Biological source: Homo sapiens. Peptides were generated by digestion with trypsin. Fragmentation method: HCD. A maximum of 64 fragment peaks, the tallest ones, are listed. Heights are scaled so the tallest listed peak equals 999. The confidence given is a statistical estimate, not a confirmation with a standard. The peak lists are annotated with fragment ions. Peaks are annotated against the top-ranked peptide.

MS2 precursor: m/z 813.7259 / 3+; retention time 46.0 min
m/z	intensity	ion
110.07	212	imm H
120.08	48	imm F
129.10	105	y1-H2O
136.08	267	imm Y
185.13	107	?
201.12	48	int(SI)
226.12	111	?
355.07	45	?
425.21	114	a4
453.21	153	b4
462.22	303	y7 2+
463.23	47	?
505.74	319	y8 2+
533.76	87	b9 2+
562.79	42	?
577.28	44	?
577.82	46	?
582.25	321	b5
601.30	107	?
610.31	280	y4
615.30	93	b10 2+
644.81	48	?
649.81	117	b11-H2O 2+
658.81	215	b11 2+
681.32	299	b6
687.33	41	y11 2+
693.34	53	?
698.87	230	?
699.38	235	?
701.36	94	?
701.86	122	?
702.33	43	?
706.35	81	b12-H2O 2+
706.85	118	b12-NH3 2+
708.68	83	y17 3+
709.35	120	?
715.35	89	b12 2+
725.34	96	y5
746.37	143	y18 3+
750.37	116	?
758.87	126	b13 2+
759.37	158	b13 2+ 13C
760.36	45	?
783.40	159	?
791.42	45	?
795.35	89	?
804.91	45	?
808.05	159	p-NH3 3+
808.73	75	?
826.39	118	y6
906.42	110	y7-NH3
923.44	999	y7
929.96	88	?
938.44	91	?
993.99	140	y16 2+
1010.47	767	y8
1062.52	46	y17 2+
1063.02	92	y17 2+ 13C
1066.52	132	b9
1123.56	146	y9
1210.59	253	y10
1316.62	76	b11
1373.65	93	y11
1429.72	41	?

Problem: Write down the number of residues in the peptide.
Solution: 20 residues.

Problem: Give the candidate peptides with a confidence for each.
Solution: SDLHEVKQEYSISPTDFC[+57.0215]RK
Estimated probability: 99%